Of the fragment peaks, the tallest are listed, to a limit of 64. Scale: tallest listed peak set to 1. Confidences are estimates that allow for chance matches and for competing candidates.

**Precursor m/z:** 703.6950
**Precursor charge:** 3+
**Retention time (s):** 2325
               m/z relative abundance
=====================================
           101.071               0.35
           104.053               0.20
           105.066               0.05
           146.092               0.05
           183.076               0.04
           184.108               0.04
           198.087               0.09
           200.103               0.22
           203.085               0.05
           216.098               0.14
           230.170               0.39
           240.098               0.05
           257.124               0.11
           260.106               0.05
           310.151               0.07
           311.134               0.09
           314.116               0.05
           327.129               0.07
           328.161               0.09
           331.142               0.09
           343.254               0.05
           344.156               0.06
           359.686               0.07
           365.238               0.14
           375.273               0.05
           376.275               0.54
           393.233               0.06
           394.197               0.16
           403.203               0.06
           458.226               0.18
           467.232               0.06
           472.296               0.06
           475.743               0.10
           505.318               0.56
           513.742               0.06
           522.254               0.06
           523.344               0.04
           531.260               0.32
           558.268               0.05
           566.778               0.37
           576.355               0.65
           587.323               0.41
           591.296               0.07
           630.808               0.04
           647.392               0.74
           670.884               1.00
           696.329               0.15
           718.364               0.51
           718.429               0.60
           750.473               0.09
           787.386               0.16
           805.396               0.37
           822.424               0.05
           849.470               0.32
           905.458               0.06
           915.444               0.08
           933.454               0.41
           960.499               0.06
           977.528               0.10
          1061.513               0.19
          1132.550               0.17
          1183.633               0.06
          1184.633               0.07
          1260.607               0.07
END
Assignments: 376.275 -> y1; 505.318 -> y2; 576.355 -> y3; 647.392 -> y4; 718.429 -> y5; 849.470 -> y6; 977.528 -> y7; 343.254 -> b1; 472.296 -> b2; 587.323 -> b3; 718.364 -> b4; 805.396 -> b5; 933.454 -> b6; 1061.513 -> b7; 1132.550 -> b8; 1260.607 -> b9; 960.499 -> y7-NH3; 787.386 -> b5-H2O; 915.444 -> b6-H2O; 905.458 -> a6; 198.087 -> internal SQ-H2O; 200.103 -> internal QA; 203.085 -> internal MA; 216.098 -> internal SQ; 257.124 -> internal QQ; 260.106 -> internal QM; 328.161 -> internal QQA; 331.142 -> internal AQM; 344.156 -> internal SQQ; 101.071 -> immonium Q; 104.053 -> immonium M; 230.170 -> intact tag
Possible sequences:
1. [TMT6plex]-IEDMSQQAQMAAAEK[TMT6plex], 0.99
Molecular formula: C82[13C]8H151N21[15N]2O30S2
Precursor error: -0.8 ppm
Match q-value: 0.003
Precursor neutral mass: 2108.063 Da
Stretches of unproven order: none

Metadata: The sample was obtained from Eriocheir sinensis. Conditions of this sample: material: androgenic gland. The proteins were cleaved with trypsin. Instrument: Q Exactive HF (fragmentation by HCD).